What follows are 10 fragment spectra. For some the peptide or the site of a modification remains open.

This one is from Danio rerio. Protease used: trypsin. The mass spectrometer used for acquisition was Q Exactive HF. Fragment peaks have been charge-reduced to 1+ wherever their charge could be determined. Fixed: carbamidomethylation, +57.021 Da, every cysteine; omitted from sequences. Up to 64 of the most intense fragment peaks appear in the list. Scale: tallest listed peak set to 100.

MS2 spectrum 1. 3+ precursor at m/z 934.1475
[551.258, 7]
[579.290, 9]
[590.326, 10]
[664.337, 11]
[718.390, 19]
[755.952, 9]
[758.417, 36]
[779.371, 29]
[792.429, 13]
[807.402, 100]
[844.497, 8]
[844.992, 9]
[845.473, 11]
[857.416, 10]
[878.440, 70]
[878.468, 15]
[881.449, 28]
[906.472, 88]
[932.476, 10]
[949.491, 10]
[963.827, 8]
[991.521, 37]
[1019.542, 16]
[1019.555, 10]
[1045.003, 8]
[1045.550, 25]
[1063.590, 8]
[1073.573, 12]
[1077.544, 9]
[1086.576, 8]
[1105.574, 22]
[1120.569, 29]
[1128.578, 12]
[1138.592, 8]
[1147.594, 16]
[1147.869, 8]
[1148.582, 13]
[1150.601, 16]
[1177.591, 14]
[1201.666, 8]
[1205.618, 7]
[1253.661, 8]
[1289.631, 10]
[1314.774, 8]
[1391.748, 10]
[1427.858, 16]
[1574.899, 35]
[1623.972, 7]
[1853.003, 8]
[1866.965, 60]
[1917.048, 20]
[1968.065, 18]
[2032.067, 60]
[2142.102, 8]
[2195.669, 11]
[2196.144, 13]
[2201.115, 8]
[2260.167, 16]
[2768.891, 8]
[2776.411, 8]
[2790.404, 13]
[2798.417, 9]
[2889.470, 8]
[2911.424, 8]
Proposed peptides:
* ISGGNASGNVFYSPVSISSALAM(ox)VSLGAK	possible, 60%
Marked peaks:
[551.258, 7] [?]
[579.290, 9] [?]
[590.326, 10] [?]
[664.337, 11] [?]
[718.390, 19] [?]
[755.952, 9] [?]
[758.417, 36] [?]
[779.371, 29] [?]
[792.429, 13] [y8+]
[807.402, 100] [?]
[844.497, 8] [?]
[844.992, 9] [?]
[845.473, 11] [?]
[857.416, 10] [b10+]
[878.440, 70] [?]
[878.468, 15] [?]
[881.449, 28] [?]
[906.472, 88] [?]
[932.476, 10] [?]
[949.491, 10] [?]
[963.827, 8] [?]
[991.521, 37] [?]
[1019.542, 16] [?]
[1019.555, 10] [?]
[1045.003, 8] [?]
[1045.550, 25] [y11-H2O+]
[1063.590, 8] [y11+]
[1073.573, 12] [?]
[1077.544, 9] [?]
[1086.576, 8] [?]
[1105.574, 22] [?]
[1120.569, 29] [?]
[1128.578, 12] [?]
[1138.592, 8] [?]
[1147.594, 16] [?]
[1147.869, 8] [?]
[1148.582, 13] [?]
[1150.601, 16] [y12+]
[1177.591, 14] [y24-H2O++]
[1201.666, 8] [?]
[1205.618, 7] [?]
[1253.661, 8] [?]
[1289.631, 10] [?]
[1314.774, 8] [?]
[1391.748, 10] [?]
[1427.858, 16] [?]
[1574.899, 35] [?]
[1623.972, 7] [?]
[1853.003, 8] [?]
[1866.965, 60] [?]
[1917.048, 20] [?]
[1968.065, 18] [?]
[2032.067, 60] [?]
[2142.102, 8] [?]
[2195.669, 11] [?]
[2196.144, 13] [y22-H2O+]
[2201.115, 8] [?]
[2260.167, 16] [?]
[2768.891, 8] [?]
[2776.411, 8] [?]
[2790.404, 13] [?]
[2798.417, 9] [?]
[2889.470, 8] [?]
[2911.424, 8] [?]

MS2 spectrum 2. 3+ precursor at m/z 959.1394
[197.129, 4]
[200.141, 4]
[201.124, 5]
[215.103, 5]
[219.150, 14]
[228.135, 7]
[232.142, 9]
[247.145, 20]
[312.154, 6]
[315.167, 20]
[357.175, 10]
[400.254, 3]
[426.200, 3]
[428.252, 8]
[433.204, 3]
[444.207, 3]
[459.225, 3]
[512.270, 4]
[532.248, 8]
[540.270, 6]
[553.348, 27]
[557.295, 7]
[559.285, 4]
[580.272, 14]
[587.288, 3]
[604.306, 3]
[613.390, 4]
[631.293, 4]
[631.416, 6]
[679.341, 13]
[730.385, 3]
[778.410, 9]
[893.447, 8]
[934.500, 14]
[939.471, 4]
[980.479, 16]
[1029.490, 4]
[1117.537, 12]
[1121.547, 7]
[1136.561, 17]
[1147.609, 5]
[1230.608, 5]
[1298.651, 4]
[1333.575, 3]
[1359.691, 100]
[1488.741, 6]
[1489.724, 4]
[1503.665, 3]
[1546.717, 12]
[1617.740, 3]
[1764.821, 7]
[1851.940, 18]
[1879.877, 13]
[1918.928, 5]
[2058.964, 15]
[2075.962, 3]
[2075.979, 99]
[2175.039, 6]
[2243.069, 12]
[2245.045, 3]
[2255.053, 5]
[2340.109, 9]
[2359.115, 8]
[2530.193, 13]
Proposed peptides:
* VFVGNSPVPVDFASNDLHSYVVANDGR	confident, 99%
Monoisotopic mass: 2874.3937 Da; Intensity explained: 47%
Marked peaks:
[197.129, 4] [int(PV)]
[200.141, 4] [?]
[201.124, 5] [?]
[215.103, 5] [int(VD)]
[219.150, 14] [a2+]
[228.135, 7] [?]
[232.142, 9] [y2+]
[247.145, 20] [b2+]
[312.154, 6] [int(PVD)]
[315.167, 20] [?]
[357.175, 10] [?]
[400.254, 3] [?]
[426.200, 3] [?]
[428.252, 8] [?]
[433.204, 3] [?]
[444.207, 3] [?]
[459.225, 3] [int(PVDF)]
[512.270, 4] [?]
[532.248, 8] [y5+]
[540.270, 6] [?]
[553.348, 27] [?]
[557.295, 7] [?]
[559.285, 4] [?]
[580.272, 14] [?]
[587.288, 3] [b6-NH3+]
[604.306, 3] [b6+]
[613.390, 4] [?]
[631.293, 4] [?]
[631.416, 6] [?]
[679.341, 13] [?]
[730.385, 3] [y7+]
[778.410, 9] [?]
[893.447, 8] [y8+]
[934.500, 14] [?]
[939.471, 4] [b18-H2O++]
[980.479, 16] [y9+]
[1029.490, 4] [y19-H2O++]
[1117.537, 12] [y10+]
[1121.547, 7] [?]
[1136.561, 17] [y21++]
[1147.609, 5] [?]
[1230.608, 5] [y11+]
[1298.651, 4] [?]
[1333.575, 3] [?]
[1359.691, 100] [?]
[1488.741, 6] [?]
[1489.724, 4] [?]
[1503.665, 3] [?]
[1546.717, 12] [y14+]
[1617.740, 3] [y15+]
[1764.821, 7] [y16+]
[1851.940, 18] [?]
[1879.877, 13] [y17+]
[1918.928, 5] [?]
[2058.964, 15] [y19-NH3+]
[2075.962, 3] [?]
[2075.979, 99] [y19+]
[2175.039, 6] [y20+]
[2243.069, 12] [?]
[2245.045, 3] [?]
[2255.053, 5] [y21-NH3+]
[2340.109, 9] [?]
[2359.115, 8] [y22+]
[2530.193, 13] [y24+]

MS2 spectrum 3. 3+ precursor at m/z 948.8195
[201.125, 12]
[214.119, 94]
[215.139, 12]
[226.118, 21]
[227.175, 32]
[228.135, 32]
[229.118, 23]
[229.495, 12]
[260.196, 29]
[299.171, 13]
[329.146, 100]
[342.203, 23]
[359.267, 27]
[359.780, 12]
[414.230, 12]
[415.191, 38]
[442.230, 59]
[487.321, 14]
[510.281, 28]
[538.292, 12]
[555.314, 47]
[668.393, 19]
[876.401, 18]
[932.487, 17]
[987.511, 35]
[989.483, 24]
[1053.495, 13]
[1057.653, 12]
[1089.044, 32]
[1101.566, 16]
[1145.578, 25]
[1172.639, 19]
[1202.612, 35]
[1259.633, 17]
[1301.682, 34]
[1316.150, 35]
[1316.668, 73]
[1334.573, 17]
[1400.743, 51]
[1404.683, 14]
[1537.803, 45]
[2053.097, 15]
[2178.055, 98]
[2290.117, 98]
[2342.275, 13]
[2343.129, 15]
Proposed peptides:
* NVDLLIAEYFEHVEEAEWAVQVLK	confident, 99%
Monoisotopic mass: 2843.4382 Da; Intensity explained: 62%
Marked peaks:
[201.125, 12] [int(DL-CO)]
[214.119, 94] [b2+]
[215.139, 12] [?]
[226.118, 21] [?]
[227.175, 32] [int(LL)]
[228.135, 32] [int(VQ)]
[229.118, 23] [int(DL)]
[229.495, 12] [?]
[260.196, 29] [y2+]
[299.171, 13] [int(AVQ)]
[329.146, 100] [b3+]
[342.203, 23] [int(DLL)]
[359.267, 27] [y3+]
[359.780, 12] [?]
[414.230, 12] [?]
[415.191, 38] [?]
[442.230, 59] [b4+]
[487.321, 14] [y4+]
[510.281, 28] [?]
[538.292, 12] [b5-NH3+]
[555.314, 47] [b5+]
[668.393, 19] [b6+]
[876.401, 18] [?]
[932.487, 17] [?]
[987.511, 35] [?]
[989.483, 24] [?]
[1053.495, 13] [y17++]
[1057.653, 12] [?]
[1089.044, 32] [y18++]
[1101.566, 16] [?]
[1145.578, 25] [y19++]
[1172.639, 19] [y10+]
[1202.612, 35] [?]
[1259.633, 17] [?]
[1301.682, 34] [y11+]
[1316.150, 35] [y22++]
[1316.668, 73] [?]
[1334.573, 17] [?]
[1400.743, 51] [y12+]
[1404.683, 14] [?]
[1537.803, 45] [y13+]
[2053.097, 15] [?]
[2178.055, 98] [?]
[2290.117, 98] [y19+]
[2342.275, 13] [?]
[2343.129, 15] [?]

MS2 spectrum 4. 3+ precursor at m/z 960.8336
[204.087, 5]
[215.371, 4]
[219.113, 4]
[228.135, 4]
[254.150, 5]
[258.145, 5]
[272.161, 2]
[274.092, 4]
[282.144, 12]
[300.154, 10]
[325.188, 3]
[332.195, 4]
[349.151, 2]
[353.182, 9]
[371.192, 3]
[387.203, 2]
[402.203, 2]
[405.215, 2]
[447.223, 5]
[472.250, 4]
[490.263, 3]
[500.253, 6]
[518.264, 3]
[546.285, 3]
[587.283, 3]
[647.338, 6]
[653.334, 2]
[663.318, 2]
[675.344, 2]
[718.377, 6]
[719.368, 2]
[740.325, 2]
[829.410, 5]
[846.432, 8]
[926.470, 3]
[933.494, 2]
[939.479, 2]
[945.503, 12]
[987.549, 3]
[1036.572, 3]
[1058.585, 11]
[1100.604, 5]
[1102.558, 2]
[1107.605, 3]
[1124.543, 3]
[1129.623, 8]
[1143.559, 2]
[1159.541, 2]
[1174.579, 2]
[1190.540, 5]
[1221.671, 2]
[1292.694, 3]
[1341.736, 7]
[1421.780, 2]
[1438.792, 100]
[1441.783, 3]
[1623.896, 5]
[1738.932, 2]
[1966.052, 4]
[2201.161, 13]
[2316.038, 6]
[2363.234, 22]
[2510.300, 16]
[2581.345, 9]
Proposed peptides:
* EGIAFYSFNLDGKPPSVLVQATVDNAK	confident, 99%
Monoisotopic mass: 2879.4705 Da; Intensity explained: 73%
Marked peaks:
[204.087, 5] [?]
[215.371, 4] [?]
[219.113, 4] [int(AF)]
[228.135, 4] [int(NL)]
[254.150, 5] [?]
[258.145, 5] [?]
[272.161, 2] [a3+]
[274.092, 4] [?]
[282.144, 12] [b3-H2O+]
[300.154, 10] [b3+]
[325.188, 3] [?]
[332.195, 4] [y3+]
[349.151, 2] [int(SFN)]
[353.182, 9] [b4-H2O+]
[371.192, 3] [b4+]
[387.203, 2] [?]
[402.203, 2] [?]
[405.215, 2] [?]
[447.223, 5] [y4+]
[472.250, 4] [?]
[490.263, 3] [a5+]
[500.253, 6] [b5-H2O+]
[518.264, 3] [b5+]
[546.285, 3] [y5+]
[587.283, 3] [?]
[647.338, 6] [y6+]
[653.334, 2] [?]
[663.318, 2] [b6-H2O+]
[675.344, 2] [?]
[718.377, 6] [y7+]
[719.368, 2] [?]
[740.325, 2] [?]
[829.410, 5] [y8-NH3+]
[846.432, 8] [y8+]
[926.470, 3] [?]
[933.494, 2] [?]
[939.479, 2] [?]
[945.503, 12] [y9+]
[987.549, 3] [?]
[1036.572, 3] [?]
[1058.585, 11] [y10+]
[1100.604, 5] [y21++]
[1102.558, 2] [?]
[1107.605, 3] [?]
[1124.543, 3] [b10-H2O+]
[1129.623, 8] [?]
[1143.559, 2] [?]
[1159.541, 2] [?]
[1174.579, 2] [?]
[1190.540, 5] [?]
[1221.671, 2] [?]
[1292.694, 3] [?]
[1341.736, 7] [y13+]
[1421.780, 2] [y14-NH3+]
[1438.792, 100] [y14+]
[1441.783, 3] [?]
[1623.896, 5] [y16+]
[1738.932, 2] [y17+]
[1966.052, 4] [y19+]
[2201.161, 13] [?]
[2316.038, 6] [?]
[2363.234, 22] [y22+]
[2510.300, 16] [y23+]
[2581.345, 9] [y24+]

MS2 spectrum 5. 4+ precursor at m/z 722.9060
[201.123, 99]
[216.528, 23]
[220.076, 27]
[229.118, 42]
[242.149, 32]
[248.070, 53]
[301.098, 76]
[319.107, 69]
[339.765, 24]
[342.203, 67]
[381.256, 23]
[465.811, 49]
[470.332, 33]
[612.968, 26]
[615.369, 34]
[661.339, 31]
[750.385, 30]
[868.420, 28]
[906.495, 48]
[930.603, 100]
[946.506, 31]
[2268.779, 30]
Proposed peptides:
* CSAAALDVLANVFRDELLPHLLPLLK	possible, 60%
Marked peaks:
[201.123, 99] [int(LD-CO)]
[216.528, 23] [?]
[220.076, 27] [a2+]
[229.118, 42] [int(LD)]
[242.149, 32] [?]
[248.070, 53] [b2+]
[301.098, 76] [b3-H2O+]
[319.107, 69] [b3+]
[339.765, 24] [?]
[342.203, 67] [?]
[381.256, 23] [?]
[465.811, 49] [y8++]
[470.332, 33] [y4+]
[612.968, 26] [?]
[615.369, 34] [?]
[661.339, 31] [?]
[750.385, 30] [?]
[868.420, 28] [?]
[906.495, 48] [?]
[930.603, 100] [y8+]
[946.506, 31] [?]
[2268.779, 30] [?]

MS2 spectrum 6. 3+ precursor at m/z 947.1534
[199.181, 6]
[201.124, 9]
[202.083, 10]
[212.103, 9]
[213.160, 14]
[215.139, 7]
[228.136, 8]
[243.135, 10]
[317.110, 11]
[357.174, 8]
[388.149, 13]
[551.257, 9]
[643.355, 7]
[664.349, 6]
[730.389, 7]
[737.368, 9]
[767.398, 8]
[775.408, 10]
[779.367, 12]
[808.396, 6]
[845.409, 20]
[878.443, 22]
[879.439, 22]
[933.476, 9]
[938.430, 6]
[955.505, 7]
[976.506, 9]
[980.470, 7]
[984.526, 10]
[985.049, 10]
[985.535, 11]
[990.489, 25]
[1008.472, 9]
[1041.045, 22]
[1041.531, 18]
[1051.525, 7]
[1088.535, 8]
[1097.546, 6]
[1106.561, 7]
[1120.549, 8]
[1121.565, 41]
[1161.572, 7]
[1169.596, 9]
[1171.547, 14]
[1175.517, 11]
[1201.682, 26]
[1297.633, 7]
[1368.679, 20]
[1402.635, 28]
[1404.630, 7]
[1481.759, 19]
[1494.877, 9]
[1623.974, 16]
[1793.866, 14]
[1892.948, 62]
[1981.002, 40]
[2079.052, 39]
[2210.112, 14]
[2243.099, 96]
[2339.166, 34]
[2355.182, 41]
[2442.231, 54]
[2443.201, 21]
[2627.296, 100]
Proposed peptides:
* LVGQSIYVSVSLLTESGSEMVEAERR	probable, 90%
Monoisotopic mass: 2838.4433 Da; Intensity explained: 37%
Marked peaks:
[199.181, 6] [?]
[201.124, 9] [?]
[202.083, 10] [?]
[212.103, 9] [?]
[213.160, 14] [b2+]
[215.139, 7] [?]
[228.136, 8] [?]
[243.135, 10] [?]
[317.110, 11] [?]
[357.174, 8] [?]
[388.149, 13] [?]
[551.257, 9] [?]
[643.355, 7] [?]
[664.349, 6] [?]
[730.389, 7] [?]
[737.368, 9] [?]
[767.398, 8] [?]
[775.408, 10] [?]
[779.367, 12] [?]
[808.396, 6] [?]
[845.409, 20] [y15-NH3++]
[878.443, 22] [?]
[879.439, 22] [?]
[933.476, 9] [?]
[938.430, 6] [?]
[955.505, 7] [?]
[976.506, 9] [?]
[980.470, 7] [?]
[984.526, 10] [?]
[985.049, 10] [?]
[985.535, 11] [?]
[990.489, 25] [y18++]
[1008.472, 9] [?]
[1041.045, 22] [?]
[1041.531, 18] [?]
[1051.525, 7] [?]
[1088.535, 8] [y9-H2O+]
[1097.546, 6] [?]
[1106.561, 7] [?]
[1120.549, 8] [?]
[1121.565, 41] [y20++]
[1161.572, 7] [?]
[1169.596, 9] [y21-NH3++]
[1171.547, 14] [?]
[1175.517, 11] [?]
[1201.682, 26] [?]
[1297.633, 7] [?]
[1368.679, 20] [?]
[1402.635, 28] [?]
[1404.630, 7] [?]
[1481.759, 19] [?]
[1494.877, 9] [?]
[1623.974, 16] [?]
[1793.866, 14] [y16+]
[1892.948, 62] [y17+]
[1981.002, 40] [?]
[2079.052, 39] [y19+]
[2210.112, 14] [?]
[2243.099, 96] [?]
[2339.166, 34] [?]
[2355.182, 41] [y21+]
[2442.231, 54] [y22+]
[2443.201, 21] [?]
[2627.296, 100] [y24+]

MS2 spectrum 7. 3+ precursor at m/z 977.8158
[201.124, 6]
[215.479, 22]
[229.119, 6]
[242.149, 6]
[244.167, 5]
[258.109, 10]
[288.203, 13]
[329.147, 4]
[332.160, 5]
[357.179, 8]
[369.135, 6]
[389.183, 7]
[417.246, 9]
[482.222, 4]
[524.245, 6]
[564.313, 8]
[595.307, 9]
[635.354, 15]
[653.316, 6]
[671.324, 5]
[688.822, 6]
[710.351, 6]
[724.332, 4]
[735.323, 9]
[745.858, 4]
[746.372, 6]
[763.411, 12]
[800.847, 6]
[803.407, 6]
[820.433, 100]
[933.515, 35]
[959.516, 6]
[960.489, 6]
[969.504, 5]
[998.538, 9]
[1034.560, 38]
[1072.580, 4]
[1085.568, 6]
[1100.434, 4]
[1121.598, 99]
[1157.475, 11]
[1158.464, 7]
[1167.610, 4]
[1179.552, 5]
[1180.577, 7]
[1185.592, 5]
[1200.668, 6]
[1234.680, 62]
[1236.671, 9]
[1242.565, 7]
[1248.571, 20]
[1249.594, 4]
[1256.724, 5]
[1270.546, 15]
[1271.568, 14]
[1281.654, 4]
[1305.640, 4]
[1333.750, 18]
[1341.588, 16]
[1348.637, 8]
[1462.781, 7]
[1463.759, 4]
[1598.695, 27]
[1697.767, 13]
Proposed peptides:
* ACHILECSEGLAQEVISTIGQAFELR	confident, 99%
Monoisotopic mass: 2930.4266 Da; Intensity explained: 72%
Marked peaks:
[201.124, 6] [int(IS)]
[215.479, 22] [?]
[229.119, 6] [int(EV)]
[242.149, 6] [int(GLA)]
[244.167, 5] [?]
[258.109, 10] [int(QE)]
[288.203, 13] [y2+]
[329.147, 4] [int(AQE)]
[332.160, 5] [?]
[357.179, 8] [int(QEV)]
[369.135, 6] [b3+]
[389.183, 7] [?]
[417.246, 9] [y3+]
[482.222, 4] [b4+]
[524.245, 6] [?]
[564.313, 8] [y4+]
[595.307, 9] [b5+]
[635.354, 15] [y5+]
[653.316, 6] [?]
[671.324, 5] [?]
[688.822, 6] [?]
[710.351, 6] [?]
[724.332, 4] [?]
[735.323, 9] [b13++]
[745.858, 4] [?]
[746.372, 6] [?]
[763.411, 12] [y6+]
[800.847, 6] [?]
[803.407, 6] [y7-NH3+]
[820.433, 100] [y7+]
[933.515, 35] [y8+]
[959.516, 6] [?]
[960.489, 6] [?]
[969.504, 5] [?]
[998.538, 9] [?]
[1034.560, 38] [y9+]
[1072.580, 4] [?]
[1085.568, 6] [?]
[1100.434, 4] [b9+]
[1121.598, 99] [y10+]
[1157.475, 11] [b10+]
[1158.464, 7] [?]
[1167.610, 4] [?]
[1179.552, 5] [?]
[1180.577, 7] [?]
[1185.592, 5] [?]
[1200.668, 6] [?]
[1234.680, 62] [y11+]
[1236.671, 9] [?]
[1242.565, 7] [a11+]
[1248.571, 20] [?]
[1249.594, 4] [b23-NH3++]
[1256.724, 5] [?]
[1270.546, 15] [b11+]
[1271.568, 14] [?]
[1281.654, 4] [?]
[1305.640, 4] [?]
[1333.750, 18] [y12+]
[1341.588, 16] [b12+]
[1348.637, 8] [?]
[1462.781, 7] [y13+]
[1463.759, 4] [?]
[1598.695, 27] [b14+]
[1697.767, 13] [b15+]

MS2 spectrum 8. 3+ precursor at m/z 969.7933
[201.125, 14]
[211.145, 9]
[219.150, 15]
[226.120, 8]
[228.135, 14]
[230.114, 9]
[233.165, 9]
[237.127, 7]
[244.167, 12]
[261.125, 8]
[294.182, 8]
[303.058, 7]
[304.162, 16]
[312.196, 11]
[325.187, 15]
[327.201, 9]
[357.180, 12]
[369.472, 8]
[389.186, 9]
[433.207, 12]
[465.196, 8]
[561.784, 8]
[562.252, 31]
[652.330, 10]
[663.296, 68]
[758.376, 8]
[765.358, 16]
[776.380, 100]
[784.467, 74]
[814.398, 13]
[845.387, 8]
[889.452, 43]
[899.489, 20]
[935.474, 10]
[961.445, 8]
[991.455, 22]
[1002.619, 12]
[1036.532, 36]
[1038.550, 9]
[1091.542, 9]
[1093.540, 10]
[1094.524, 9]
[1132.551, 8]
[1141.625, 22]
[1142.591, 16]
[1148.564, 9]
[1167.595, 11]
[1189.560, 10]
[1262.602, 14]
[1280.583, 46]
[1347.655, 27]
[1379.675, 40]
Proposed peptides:
* FVNPTNSEELFSYVDEFLLTEEER	probable, 90%
Monoisotopic mass: 2906.3498 Da; Intensity explained: 42%
Marked peaks:
[201.125, 14] [?]
[211.145, 9] [?]
[219.150, 15] [a2+]
[226.120, 8] [?]
[228.135, 14] [?]
[230.114, 9] [?]
[233.165, 9] [?]
[237.127, 7] [?]
[244.167, 12] [?]
[261.125, 8] [?]
[294.182, 8] [?]
[303.058, 7] [?]
[304.162, 16] [y2+]
[312.196, 11] [?]
[325.187, 15] [?]
[327.201, 9] [?]
[357.180, 12] [?]
[369.472, 8] [?]
[389.186, 9] [?]
[433.207, 12] [y3+]
[465.196, 8] [int(SYVD)]
[561.784, 8] [?]
[562.252, 31] [y4+]
[652.330, 10] [?]
[663.296, 68] [y5+]
[758.376, 8] [y6-H2O+]
[765.358, 16] [?]
[776.380, 100] [y6+]
[784.467, 74] [?]
[814.398, 13] [?]
[845.387, 8] [?]
[889.452, 43] [y7+]
[899.489, 20] [?]
[935.474, 10] [?]
[961.445, 8] [?]
[991.455, 22] [?]
[1002.619, 12] [?]
[1036.532, 36] [y8+]
[1038.550, 9] [?]
[1091.542, 9] [?]
[1093.540, 10] [?]
[1094.524, 9] [?]
[1132.551, 8] [?]
[1141.625, 22] [?]
[1142.591, 16] [?]
[1148.564, 9] [y9-NH3+]
[1167.595, 11] [?]
[1189.560, 10] [?]
[1262.602, 14] [y10-H2O+]
[1280.583, 46] [?]
[1347.655, 27] [?]
[1379.675, 40] [y11+]

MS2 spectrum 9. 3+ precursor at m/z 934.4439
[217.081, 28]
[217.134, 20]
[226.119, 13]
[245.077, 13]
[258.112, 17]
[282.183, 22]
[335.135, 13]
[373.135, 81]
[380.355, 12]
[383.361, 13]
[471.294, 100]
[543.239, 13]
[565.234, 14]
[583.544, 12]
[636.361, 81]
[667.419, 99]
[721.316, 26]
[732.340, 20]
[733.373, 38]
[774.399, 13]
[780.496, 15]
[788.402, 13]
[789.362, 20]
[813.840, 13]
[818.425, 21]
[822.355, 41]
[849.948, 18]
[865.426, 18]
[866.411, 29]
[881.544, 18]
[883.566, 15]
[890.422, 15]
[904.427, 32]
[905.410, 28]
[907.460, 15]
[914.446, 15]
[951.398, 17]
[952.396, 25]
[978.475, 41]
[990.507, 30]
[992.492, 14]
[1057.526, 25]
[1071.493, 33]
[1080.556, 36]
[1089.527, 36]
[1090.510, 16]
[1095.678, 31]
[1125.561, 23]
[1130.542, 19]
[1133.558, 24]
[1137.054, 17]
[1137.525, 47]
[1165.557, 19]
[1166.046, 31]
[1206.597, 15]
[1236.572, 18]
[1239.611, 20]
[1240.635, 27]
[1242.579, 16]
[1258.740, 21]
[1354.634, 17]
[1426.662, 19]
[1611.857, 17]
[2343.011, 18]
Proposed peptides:
* DEQVACAM(ox)LATQLDNFLGGDPVQHR	probable, 90%
Monoisotopic mass: 2800.2909 Da; Intensity explained: 24%
Marked peaks:
[217.081, 28] [a2+]
[217.134, 20] [?]
[226.119, 13] [?]
[245.077, 13] [b2+]
[258.112, 17] [?]
[282.183, 22] [?]
[335.135, 13] [?]
[373.135, 81] [b3+]
[380.355, 12] [?]
[383.361, 13] [?]
[471.294, 100] [?]
[543.239, 13] [b5+]
[565.234, 14] [?]
[583.544, 12] [?]
[636.361, 81] [y5+]
[667.419, 99] [?]
[721.316, 26] [?]
[732.340, 20] [?]
[733.373, 38] [y6-H2O+]
[774.399, 13] [?]
[780.496, 15] [?]
[788.402, 13] [?]
[789.362, 20] [?]
[813.840, 13] [?]
[818.425, 21] [?]
[822.355, 41] [?]
[849.948, 18] [?]
[865.426, 18] [y8+]
[866.411, 29] [?]
[881.544, 18] [?]
[883.566, 15] [?]
[890.422, 15] [?]
[904.427, 32] [?]
[905.410, 28] [?]
[907.460, 15] [?]
[914.446, 15] [?]
[951.398, 17] [?]
[952.396, 25] [?]
[978.475, 41] [?]
[990.507, 30] [?]
[992.492, 14] [?]
[1057.526, 25] [?]
[1071.493, 33] [?]
[1080.556, 36] [?]
[1089.527, 36] [?]
[1090.510, 16] [?]
[1095.678, 31] [?]
[1125.561, 23] [y10+]
[1130.542, 19] [?]
[1133.558, 24] [y21-CH4SO++]
[1137.054, 17] [?]
[1137.525, 47] [?]
[1165.557, 19] [y21++]
[1166.046, 31] [?]
[1206.597, 15] [y22-NH3++]
[1236.572, 18] [?]
[1239.611, 20] [y11+]
[1240.635, 27] [?]
[1242.579, 16] [?]
[1258.740, 21] [?]
[1354.634, 17] [y12+]
[1426.662, 19] [?]
[1611.857, 17] [?]
[2343.011, 18] [?]

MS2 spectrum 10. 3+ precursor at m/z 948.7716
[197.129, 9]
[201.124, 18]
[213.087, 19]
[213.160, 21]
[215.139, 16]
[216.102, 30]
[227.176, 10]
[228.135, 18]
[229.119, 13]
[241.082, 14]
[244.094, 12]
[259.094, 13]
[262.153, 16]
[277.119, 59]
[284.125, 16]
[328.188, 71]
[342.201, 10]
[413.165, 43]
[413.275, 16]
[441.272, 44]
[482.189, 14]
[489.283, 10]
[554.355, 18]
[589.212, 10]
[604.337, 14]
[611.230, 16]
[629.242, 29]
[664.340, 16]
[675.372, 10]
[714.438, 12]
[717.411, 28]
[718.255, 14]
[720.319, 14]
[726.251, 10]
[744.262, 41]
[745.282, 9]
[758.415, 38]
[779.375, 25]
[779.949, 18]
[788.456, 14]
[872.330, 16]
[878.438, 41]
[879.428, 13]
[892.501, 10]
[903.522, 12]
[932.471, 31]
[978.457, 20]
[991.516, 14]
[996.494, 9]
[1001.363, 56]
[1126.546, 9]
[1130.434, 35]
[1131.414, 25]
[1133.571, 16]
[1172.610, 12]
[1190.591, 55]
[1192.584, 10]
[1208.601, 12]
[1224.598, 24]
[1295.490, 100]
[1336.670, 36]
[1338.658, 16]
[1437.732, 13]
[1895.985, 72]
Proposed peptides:
* IVDILYATDEGFVIPDAESEDQEEF	probable, 90%
Monoisotopic mass: 2843.2913 Da; Intensity explained: 36%
Marked peaks:
[197.129, 9] [?]
[201.124, 18] [?]
[213.087, 19] [?]
[213.160, 21] [b2+]
[215.139, 16] [?]
[216.102, 30] [?]
[227.176, 10] [?]
[228.135, 18] [?]
[229.119, 13] [?]
[241.082, 14] [?]
[244.094, 12] [?]
[259.094, 13] [?]
[262.153, 16] [?]
[277.119, 59] [y2-H2O+]
[284.125, 16] [int(PDA)]
[328.188, 71] [b3+]
[342.201, 10] [int(DIL)]
[413.165, 43] [int(PDAE)]
[413.275, 16] [a4+]
[441.272, 44] [b4+]
[482.189, 14] [?]
[489.283, 10] [?]
[554.355, 18] [b5+]
[589.212, 10] [?]
[604.337, 14] [?]
[611.230, 16] [?]
[629.242, 29] [int(PDAESE)]
[664.340, 16] [?]
[675.372, 10] [?]
[714.438, 12] [?]
[717.411, 28] [b6+]
[718.255, 14] [?]
[720.319, 14] [?]
[726.251, 10] [?]
[744.262, 41] [?]
[745.282, 9] [?]
[758.415, 38] [?]
[779.375, 25] [?]
[779.949, 18] [?]
[788.456, 14] [b7+]
[872.330, 16] [?]
[878.438, 41] [?]
[879.428, 13] [?]
[892.501, 10] [?]
[903.522, 12] [?]
[932.471, 31] [?]
[978.457, 20] [?]
[991.516, 14] [?]
[996.494, 9] [?]
[1001.363, 56] [?]
[1126.546, 9] [?]
[1130.434, 35] [?]
[1131.414, 25] [?]
[1133.571, 16] [b10+]
[1172.610, 12] [?]
[1190.591, 55] [b11+]
[1192.584, 10] [?]
[1208.601, 12] [?]
[1224.598, 24] [?]
[1295.490, 100] [y11+]
[1336.670, 36] [?]
[1338.658, 16] [?]
[1437.732, 13] [?]
[1895.985, 72] [?]